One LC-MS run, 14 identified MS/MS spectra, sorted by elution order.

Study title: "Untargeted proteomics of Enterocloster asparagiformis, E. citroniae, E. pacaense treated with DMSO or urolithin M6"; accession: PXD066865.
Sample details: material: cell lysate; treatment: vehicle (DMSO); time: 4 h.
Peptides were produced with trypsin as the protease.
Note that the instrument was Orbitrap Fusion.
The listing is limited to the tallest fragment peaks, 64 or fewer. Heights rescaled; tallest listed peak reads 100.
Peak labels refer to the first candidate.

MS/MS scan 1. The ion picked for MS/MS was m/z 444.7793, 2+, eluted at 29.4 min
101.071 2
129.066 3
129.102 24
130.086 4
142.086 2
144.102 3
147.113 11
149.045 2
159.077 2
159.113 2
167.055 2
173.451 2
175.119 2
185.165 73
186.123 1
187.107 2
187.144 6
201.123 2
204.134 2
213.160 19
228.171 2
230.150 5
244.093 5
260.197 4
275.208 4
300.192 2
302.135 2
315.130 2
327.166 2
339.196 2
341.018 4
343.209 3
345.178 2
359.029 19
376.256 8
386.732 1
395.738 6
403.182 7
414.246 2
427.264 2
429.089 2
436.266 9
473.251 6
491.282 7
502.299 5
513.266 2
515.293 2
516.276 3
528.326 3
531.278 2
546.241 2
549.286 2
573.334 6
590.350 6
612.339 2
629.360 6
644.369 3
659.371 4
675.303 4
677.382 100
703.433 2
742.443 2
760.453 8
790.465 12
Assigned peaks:
129.102: y1-H2O
130.086: y1-NH3
147.113: y1
186.123: b2
260.197: y2
300.192: y6-NH3++
436.266: parent-NH3++
516.276: b6
612.339: b7-NH3
629.360: b7
703.433: y7
742.443: b8
760.453: y8
Top hit: KGSGSVIIK, 0.90
Calculated mass: 887.5440 Da
Cleavages seen: 5 of 8
Neutral mass: 887.544 Da
Looks chimeric with: VISVDTKK, charge 2, m/z 445.27; its peaks: b2 213.160, y2 275.208, y3 376.256, y4 491.282, y5 590.350, y6 677.382, y7 790.465

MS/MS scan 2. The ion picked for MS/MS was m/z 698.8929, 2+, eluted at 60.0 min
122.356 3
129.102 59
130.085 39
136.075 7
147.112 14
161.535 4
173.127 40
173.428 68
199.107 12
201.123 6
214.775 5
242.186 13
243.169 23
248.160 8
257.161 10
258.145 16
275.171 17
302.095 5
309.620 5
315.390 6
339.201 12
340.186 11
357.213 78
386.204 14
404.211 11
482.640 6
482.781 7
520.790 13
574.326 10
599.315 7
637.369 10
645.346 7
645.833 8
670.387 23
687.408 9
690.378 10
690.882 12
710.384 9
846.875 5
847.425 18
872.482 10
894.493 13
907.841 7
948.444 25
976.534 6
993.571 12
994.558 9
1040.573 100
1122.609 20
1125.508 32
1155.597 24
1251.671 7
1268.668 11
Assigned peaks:
129.102: y1-H2O
130.085: y1-NH3
147.112: y1
242.186: b2
257.161: y2-H2O
258.145: y2-NH3
275.171: y2
339.201: b3-H2O
340.186: b3-NH3
357.213: b3
386.204: y3-H2O
404.211: y3
520.790: y10++
574.326: y5
687.408: y6
690.378: parent-NH3++
690.882: parent-NH3++ M+1
710.384: b7
872.482: y8
894.493: b9
976.534: b10-NH3
993.571: b10
1040.573: y10
1122.609: b11
1155.597: y11
1251.671: y12-NH3
1268.668: y12
Top hit: KLDPAGQLAVEQK, 0.99
Calculated mass: 1395.7722 Da
Cleavages seen: 10 of 12
Neutral mass: 1395.771 Da

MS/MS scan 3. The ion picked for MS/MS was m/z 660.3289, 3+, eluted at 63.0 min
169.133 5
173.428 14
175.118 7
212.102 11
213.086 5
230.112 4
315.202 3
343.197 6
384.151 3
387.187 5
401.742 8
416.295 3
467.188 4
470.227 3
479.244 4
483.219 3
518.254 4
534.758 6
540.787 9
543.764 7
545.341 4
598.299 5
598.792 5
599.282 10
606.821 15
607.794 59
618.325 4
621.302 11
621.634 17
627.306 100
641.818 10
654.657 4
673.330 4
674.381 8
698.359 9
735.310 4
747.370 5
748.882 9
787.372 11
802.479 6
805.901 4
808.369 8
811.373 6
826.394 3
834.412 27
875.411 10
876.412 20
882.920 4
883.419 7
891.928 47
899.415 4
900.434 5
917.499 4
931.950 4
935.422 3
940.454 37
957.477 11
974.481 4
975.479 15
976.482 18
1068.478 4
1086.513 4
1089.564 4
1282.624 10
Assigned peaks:
169.133: a2
175.118: y1
384.151: internal PDGN
387.187: internal KEE
401.742: y6++
416.295: y3
483.219: b5
540.787: y8++
545.341: y4
598.299: y9++
627.306: y16+++
641.818: y10++
654.657: parent-NH3+++
674.381: y5
698.359: y11++
748.882: y12++
802.479: y6
805.901: y13++
834.412: y14++
882.920: y15-H2O++
883.419: y15-NH3++
891.928: y15++
899.415: b9
917.499: y7
931.950: y16-NH3++
940.454: y16++
1282.624: y10
Top hit: VPDGNTISDYDKEEIKR, 0.99
Calculated mass: 1977.9643 Da
Cleavages seen: 15 of 16
Neutral mass: 1977.965 Da

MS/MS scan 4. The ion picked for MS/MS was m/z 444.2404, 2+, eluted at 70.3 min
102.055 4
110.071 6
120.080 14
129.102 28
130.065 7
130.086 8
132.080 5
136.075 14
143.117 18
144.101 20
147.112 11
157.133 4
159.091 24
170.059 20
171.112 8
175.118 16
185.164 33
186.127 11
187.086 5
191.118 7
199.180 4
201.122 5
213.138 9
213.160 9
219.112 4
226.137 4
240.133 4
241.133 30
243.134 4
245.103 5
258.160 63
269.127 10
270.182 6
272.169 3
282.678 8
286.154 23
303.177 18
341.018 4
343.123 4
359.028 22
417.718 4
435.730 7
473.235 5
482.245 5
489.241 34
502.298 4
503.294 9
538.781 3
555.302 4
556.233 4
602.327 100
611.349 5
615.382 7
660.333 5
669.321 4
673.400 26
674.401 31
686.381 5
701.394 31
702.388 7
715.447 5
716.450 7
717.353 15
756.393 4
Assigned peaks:
102.055: immonium E
159.091: immonium W
175.118: y1
258.160: a2
270.182: internal VLG
286.154: b2
303.177: y2
435.730: parent-NH3++
489.241: y4
602.327: y5
701.394: y6
Top hit: WVLGEQR, 0.99
Calculated mass: 886.4661 Da
Cleavages seen: 5 of 6
Neutral mass: 886.466 Da

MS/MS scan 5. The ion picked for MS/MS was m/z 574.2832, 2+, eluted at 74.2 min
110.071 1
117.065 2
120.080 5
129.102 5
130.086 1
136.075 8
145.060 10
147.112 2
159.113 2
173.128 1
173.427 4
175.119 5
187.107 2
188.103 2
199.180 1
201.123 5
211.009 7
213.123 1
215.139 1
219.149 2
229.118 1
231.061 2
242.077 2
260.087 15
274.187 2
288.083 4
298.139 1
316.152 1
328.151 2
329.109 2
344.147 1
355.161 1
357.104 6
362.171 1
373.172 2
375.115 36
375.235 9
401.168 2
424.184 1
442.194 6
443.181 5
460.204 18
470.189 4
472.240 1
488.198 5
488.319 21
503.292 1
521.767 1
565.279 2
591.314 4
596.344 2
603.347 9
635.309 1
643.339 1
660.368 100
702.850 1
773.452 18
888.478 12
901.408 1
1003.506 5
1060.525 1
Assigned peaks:
117.065: a2
145.060: b2
173.128: internal TV-CO
175.119: y1
201.123: internal TV
215.139: internal IT
229.118: internal DI
231.061: internal DD
242.077: b3-H2O
260.087: b3
274.187: y2
288.083: internal GDD
344.147: internal DDI
357.104: b4-H2O
375.115: b4
375.235: y3
401.168: internal GDDI
460.204: a5
470.189: b5-H2O
488.198: b5
488.319: y4
521.767: y10-H2O++
565.279: parent-H2O++
603.347: y5
643.339: y6-NH3
660.368: y6
773.452: y7
888.478: y8
1003.506: y9
1060.525: y10
Top hit: SGDDIGDITVR, 0.99
Calculated mass: 1146.5517 Da
Cleavages seen: 10 of 10
Neutral mass: 1146.552 Da

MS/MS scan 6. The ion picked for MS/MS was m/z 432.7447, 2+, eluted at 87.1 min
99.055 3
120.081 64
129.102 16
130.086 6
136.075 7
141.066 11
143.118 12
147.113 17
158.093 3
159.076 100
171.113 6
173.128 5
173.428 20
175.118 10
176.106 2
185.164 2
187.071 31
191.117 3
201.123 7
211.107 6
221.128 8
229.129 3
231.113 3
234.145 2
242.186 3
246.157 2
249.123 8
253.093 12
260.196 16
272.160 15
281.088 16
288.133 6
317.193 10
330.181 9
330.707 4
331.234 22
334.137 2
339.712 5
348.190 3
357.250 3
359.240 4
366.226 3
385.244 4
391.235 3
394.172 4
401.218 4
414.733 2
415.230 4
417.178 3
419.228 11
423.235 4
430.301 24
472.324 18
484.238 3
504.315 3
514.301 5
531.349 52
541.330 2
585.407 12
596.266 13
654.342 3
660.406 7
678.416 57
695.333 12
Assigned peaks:
120.081: immonium F
129.102: y1-H2O
130.086: y1-NH3
143.118: internal VA-CO
147.113: y1
159.076: a2
171.113: internal VA
173.128: internal TV-CO
187.071: b2
201.123: internal TV
221.128: internal FT-CO
231.113: internal FT-H2O
242.186: y2-H2O
249.123: internal FT
260.196: y2
272.160: internal TVA
330.181: internal FTV-H2O
330.707: y6-H2O++
331.234: y3
334.137: b3
339.712: y6++
348.190: internal FTV
366.226: y7-H2O++
385.244: internal TVAL
417.178: b4-H2O
419.228: internal AFTV
430.301: y4
531.349: y5
660.406: y6-H2O
678.416: y6
Top hit: DAFTVALK, 0.99
Calculated mass: 863.4753 Da
Cleavages seen: 6 of 7
Neutral mass: 863.475 Da

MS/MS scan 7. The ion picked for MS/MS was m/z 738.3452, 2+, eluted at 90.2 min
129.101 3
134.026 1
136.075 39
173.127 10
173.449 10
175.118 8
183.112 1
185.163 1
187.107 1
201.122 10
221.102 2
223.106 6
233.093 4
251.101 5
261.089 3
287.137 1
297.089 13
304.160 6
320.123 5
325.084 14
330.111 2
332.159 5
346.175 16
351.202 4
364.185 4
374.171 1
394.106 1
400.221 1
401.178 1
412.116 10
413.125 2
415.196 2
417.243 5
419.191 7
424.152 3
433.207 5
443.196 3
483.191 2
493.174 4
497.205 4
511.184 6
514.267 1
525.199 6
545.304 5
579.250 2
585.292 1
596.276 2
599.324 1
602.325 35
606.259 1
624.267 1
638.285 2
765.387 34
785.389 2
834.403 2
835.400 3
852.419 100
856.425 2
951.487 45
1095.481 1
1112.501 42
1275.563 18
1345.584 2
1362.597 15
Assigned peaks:
136.075: immonium Y
173.127: a2
175.118: y1
183.112: b2-H2O
187.107: internal VS
201.122: b2
223.106: internal SY-CO
233.093: internal C[+58.0055]V-CO
251.101: internal SY
261.089: internal C[+58.0055]V
287.137: y2-NH3
297.089: internal YC[+58.0055]-CO
304.160: y2
325.084: internal YC[+58.0055]
346.175: b3-H2O
364.185: b3
394.106: internal SYC[+58.0055]-H2O
400.221: y3-NH3
412.116: internal SYC[+58.0055]
417.243: y3
424.152: internal YC[+58.0055]V
497.205: a4
511.184: internal SYC[+58.0055]V
525.199: b4
545.304: y4
585.292: y5-NH3
596.276: a5
602.325: y5
606.259: b5-H2O
624.267: b5
638.285: y10++
765.387: y6
834.403: y7-H2O
852.419: y7
951.487: y8
1095.481: y9-NH3
1112.501: y9
1275.563: y10
1362.597: y11
Top hit: ISYC[+58.0055]VSYGQIER, 0.90
Neutral mass: 1474.676 Da

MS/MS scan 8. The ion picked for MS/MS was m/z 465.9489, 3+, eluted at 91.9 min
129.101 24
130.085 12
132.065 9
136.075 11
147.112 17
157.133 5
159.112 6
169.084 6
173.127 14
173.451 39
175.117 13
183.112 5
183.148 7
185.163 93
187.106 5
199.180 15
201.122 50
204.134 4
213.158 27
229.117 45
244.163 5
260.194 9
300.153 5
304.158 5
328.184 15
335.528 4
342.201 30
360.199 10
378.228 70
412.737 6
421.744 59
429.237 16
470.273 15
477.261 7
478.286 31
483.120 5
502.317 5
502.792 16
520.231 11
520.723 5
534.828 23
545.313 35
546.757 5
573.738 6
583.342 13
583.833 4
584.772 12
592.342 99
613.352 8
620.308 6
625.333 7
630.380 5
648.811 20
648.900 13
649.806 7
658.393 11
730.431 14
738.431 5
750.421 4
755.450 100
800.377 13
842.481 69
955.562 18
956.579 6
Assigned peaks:
173.127: internal LS-CO
175.117: y1
183.112: internal LS-H2O
185.163: a2
201.122: internal LS
213.158: b2
229.117: internal LD
328.184: b3
342.201: internal LDL
360.199: y3
378.228: y7++
412.737: y8-H2O++
421.744: y8++
478.286: y9++
534.828: y10++
545.313: y5
583.833: y11-NH3++
592.342: y11++
658.393: y6
738.431: b7
755.450: y7
842.481: y8
955.562: y9
Top hit: VLDLLSPIGKGQR, 0.99
Calculated mass: 1394.8245 Da
Cleavages seen: 9 of 12
Neutral mass: 1394.825 Da

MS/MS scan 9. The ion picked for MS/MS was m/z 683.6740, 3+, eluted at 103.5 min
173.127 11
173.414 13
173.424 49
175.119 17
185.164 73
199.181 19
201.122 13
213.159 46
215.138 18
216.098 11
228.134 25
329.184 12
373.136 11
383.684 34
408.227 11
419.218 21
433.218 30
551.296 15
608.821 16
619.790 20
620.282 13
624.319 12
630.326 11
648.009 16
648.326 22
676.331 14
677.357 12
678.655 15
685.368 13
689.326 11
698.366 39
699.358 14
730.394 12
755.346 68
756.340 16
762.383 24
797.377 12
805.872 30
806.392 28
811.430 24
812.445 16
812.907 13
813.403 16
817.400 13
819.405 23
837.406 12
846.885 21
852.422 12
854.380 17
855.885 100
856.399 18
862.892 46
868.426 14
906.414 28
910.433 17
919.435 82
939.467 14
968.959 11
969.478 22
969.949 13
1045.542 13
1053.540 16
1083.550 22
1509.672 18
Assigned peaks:
175.119: y1
383.684: b7++
433.218: b8++
551.296: y5
619.790: b11++
676.331: b12++
698.366: y6
699.358: y12++
1053.540: y9
Top hit: TRADHANVMNQLFAAYAR, 0.90
Calculated mass: 2048.0010 Da
Cleavages seen: 8 of 17
Neutral mass: 2048.000 Da

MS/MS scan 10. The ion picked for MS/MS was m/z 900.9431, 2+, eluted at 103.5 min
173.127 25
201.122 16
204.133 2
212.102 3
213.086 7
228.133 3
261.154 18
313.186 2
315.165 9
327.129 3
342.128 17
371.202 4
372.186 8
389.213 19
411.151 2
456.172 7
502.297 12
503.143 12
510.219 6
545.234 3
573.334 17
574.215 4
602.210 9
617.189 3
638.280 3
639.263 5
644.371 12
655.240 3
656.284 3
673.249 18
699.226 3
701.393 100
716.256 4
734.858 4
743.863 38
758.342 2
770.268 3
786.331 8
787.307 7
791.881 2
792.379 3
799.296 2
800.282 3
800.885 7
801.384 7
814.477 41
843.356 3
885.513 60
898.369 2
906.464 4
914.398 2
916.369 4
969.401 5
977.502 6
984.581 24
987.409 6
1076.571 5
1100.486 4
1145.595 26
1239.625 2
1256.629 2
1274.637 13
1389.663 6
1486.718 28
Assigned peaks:
173.127: a2
201.122: b2
204.133: y2
212.102: internal NP
213.086: internal PD
228.133: internal LN
261.154: y3
313.186: internal AIQ
315.165: b3
327.129: internal NPD
342.128: internal PDE
371.202: y4-H2O
372.186: y4-NH3
389.213: y4
456.172: internal NPDE
502.297: y5
503.143: internal PDEC[+58.0055]
510.219: b5-NH3
573.334: y6
602.210: internal PDEC[+58.0055]V
638.280: b6-H2O
639.263: b6-NH3
644.371: y7
656.284: b6
673.249: internal PDEC[+58.0055]VA
701.393: y8
734.858: y15-H2O++
743.863: y15++
791.881: y16-H2O++
792.379: y16-H2O++ M+1
799.296: b7-H2O
800.282: b7-NH3
800.885: y16++
801.384: y16++ M+1
814.477: y9
885.513: y10
916.369: b8
969.401: b9-H2O
984.581: y11
987.409: b9
1100.486: b10
1145.595: y12
1256.629: y13-H2O
1274.637: y13
1389.663: y14
1486.718: y15
Top hit: SLNPDEC[+58.0055]VAIGAAIQGGK, 0.90
Neutral mass: 1799.872 Da
Looks chimeric with: YGVAGNYVAGANIAGFEK, charge 2, m/z 900.95; its peaks: y9 906.464, y10 977.502, y11 1076.571, y12 1239.625

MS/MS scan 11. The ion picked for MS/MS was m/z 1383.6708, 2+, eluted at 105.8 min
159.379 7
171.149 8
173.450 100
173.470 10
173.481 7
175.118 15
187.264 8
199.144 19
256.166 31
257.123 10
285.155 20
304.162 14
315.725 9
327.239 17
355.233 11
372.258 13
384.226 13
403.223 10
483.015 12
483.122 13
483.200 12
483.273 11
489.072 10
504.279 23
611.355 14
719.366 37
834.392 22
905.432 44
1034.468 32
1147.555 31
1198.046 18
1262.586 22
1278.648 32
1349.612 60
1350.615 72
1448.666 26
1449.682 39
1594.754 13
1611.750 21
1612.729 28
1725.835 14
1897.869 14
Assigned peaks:
171.149: a2
175.118: y1
199.144: b2
256.166: b3
257.123: internal QQ
285.155: internal GVQ
304.162: y2
327.239: a4
355.233: b4
384.226: internal VGVQ
403.223: y3
504.279: y4
611.355: b6
719.366: y6
834.392: y7
905.432: y8
1034.468: y9
1147.555: y10
1198.046: y22-NH3++
1262.586: y11
1349.612: y12
1350.615: y12 M+1
1448.666: y13
1449.682: y13 M+1
1611.750: y14
Top hit: VVGVQQGTTGDLYVSDLEADNTTVER, 0.99
Calculated mass: 2765.3355 Da
Cleavages seen: 17 of 25
Neutral mass: 2765.327 Da

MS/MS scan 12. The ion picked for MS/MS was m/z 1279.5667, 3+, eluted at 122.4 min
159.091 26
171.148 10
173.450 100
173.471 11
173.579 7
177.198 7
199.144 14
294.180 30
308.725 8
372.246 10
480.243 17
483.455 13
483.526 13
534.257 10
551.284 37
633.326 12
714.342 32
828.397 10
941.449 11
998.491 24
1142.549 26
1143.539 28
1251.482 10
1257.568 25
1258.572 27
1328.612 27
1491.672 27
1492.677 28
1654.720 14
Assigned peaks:
159.091: immonium W
171.148: a2
199.144: b2
294.180: y2
480.243: y4
534.257: y5-NH3
551.284: y5
633.326: b6
714.342: y6
998.491: y9
1142.549: y11
1257.568: y12
1258.572: y12 M+1
1328.612: y13
1491.672: y14
1492.677: y14 M+1
1654.720: y15
Top hit: VVAAEYLNEGKYNDDEDAWYYADGSGNLYAGEFK, 0.90
Calculated mass: 3835.6802 Da
Cleavages seen: 12 of 33
Neutral mass: 3835.678 Da

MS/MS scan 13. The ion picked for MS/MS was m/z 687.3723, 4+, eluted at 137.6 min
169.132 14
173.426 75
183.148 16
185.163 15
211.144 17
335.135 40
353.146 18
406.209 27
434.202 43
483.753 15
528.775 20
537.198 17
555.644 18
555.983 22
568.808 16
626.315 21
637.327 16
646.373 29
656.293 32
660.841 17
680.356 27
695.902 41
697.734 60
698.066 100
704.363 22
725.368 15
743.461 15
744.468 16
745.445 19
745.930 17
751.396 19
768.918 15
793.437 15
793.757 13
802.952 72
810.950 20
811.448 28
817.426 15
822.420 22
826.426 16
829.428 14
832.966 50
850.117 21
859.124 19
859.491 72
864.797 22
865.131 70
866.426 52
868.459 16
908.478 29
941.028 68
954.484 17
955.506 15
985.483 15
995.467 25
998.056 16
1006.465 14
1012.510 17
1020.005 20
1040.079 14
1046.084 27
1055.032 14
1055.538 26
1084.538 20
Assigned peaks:
353.146: b4-H2O
646.373: y12++
656.293: b7
695.902: y13++
697.734: y19+++
698.066: y19+++ M+1
745.445: y14++
802.952: y15++
859.491: y16++
866.426: b9
908.478: y8
941.028: y17++
1046.084: y19++
Top hit: EPGSVGEPLYLDVVAALKGSKFDQVK, 0.90
Calculated mass: 2745.4589 Da
Cleavages seen: 8 of 25
Neutral mass: 2745.460 Da

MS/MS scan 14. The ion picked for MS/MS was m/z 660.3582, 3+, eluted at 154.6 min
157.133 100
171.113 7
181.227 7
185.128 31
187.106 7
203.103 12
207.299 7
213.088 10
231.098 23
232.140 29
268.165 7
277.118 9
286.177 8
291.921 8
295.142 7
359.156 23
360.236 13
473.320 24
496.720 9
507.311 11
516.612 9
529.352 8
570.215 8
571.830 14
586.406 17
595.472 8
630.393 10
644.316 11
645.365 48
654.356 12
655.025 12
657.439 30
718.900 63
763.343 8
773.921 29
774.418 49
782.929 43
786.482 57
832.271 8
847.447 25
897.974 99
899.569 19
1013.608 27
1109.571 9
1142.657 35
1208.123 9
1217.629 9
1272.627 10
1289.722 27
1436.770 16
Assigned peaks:
157.133: a2
185.128: b2
203.103: internal TE-CO
213.088: internal TE-H2O
231.098: internal TE
232.140: y2
268.165: b3-H2O
277.118: internal FE
286.177: b3
295.142: internal FF
359.156: internal TEQ
360.236: y3
473.320: y4
507.311: y9++
571.830: y10++
586.406: y5
645.365: y11++
654.356: parent-H2O+++
657.439: y6
718.900: y12++
773.921: y13-H2O++
774.418: y13-NH3++
782.929: y13++
786.482: y7
847.447: y14++
897.974: y15++
899.569: y8
1013.608: y9
1142.657: y10
1289.722: y11
1436.770: y12
Top hit: AITEQFFENIEAILKGR, 0.99
Calculated mass: 1978.0524 Da
Cleavages seen: 14 of 16
Neutral mass: 1978.053 Da